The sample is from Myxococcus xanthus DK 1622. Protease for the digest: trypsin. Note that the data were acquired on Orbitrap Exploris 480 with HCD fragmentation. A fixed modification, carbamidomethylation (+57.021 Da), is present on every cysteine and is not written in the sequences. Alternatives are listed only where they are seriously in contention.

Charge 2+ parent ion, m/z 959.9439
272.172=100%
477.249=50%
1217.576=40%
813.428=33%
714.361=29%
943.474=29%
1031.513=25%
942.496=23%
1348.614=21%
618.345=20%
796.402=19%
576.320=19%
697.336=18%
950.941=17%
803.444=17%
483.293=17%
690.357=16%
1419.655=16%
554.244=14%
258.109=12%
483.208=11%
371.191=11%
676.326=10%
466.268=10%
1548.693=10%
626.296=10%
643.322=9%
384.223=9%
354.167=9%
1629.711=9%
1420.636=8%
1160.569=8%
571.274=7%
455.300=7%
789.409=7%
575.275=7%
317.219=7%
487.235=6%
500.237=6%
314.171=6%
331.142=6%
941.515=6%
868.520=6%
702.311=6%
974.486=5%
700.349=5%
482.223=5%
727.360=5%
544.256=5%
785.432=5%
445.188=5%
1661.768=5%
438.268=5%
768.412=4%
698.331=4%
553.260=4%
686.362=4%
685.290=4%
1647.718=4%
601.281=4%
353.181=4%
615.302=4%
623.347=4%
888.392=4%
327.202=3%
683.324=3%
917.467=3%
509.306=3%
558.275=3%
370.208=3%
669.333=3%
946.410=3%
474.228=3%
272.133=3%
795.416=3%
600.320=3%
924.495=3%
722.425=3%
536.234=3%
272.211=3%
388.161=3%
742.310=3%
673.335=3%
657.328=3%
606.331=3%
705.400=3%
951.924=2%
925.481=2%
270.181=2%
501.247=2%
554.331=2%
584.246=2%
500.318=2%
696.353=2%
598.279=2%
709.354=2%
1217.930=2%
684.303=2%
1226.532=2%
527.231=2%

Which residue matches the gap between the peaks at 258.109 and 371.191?
Here the gap is 113.082, a match for leucine or isoleucine (L/I) with its residue mass of 113.084.

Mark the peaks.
{"y(2)+": 272.172, "y(4)+": 474.228, "y(5)+": 575.275, "y(6)+": 676.326, "y(7)+": 789.409, "y(8)+": 917.467, "y(9)+": 974.486, "y(10)+": 1031.513, "y(11)+": 1160.569, "y(12)+": 1217.576, "y(13)+": 1348.614, "y(14)+": 1419.655, "y(15)+": 1548.693, "y(16)+": 1661.768, "b(2)+": 258.109, "b(3)+": 371.191, "b(4)+": 500.237, "b(5)+": 571.274, "b(6)+": 702.311, "b(8)+": 888.392, "b(16)+": 1647.718, "b(3)-H2O+": 353.181, "b(3)-NH3+": 354.167, "b(4)-H2O+": 482.223, "b(4)-NH3+": 483.208, "b(5)-H2O+": 553.260, "b(5)-NH3+": 554.244, "b(6)-H2O+": 684.303, "b(6)-NH3+": 685.290, "b(7)-NH3+": 742.310, "b(12)-NH3+": 1226.532, "b(16)-H2O+": 1629.711, "prec-H2O++": 950.941, "int LEA": 314.171}

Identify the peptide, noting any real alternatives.
#1 QELEAMGEGGQLTTSDPR, confident

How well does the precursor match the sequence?
The mass error is -0.3 ppm, as the calculated m/z is 959.9442.

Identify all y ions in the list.
y2, y4, y5, y6, y7, y8, y9, y10, y11, y12, y13, y14, y15 and y16.

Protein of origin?
Sigma-54 dependent transcriptional regulator, Fis family (MXAN_5048, Q1D2C0), residues 338 to 355.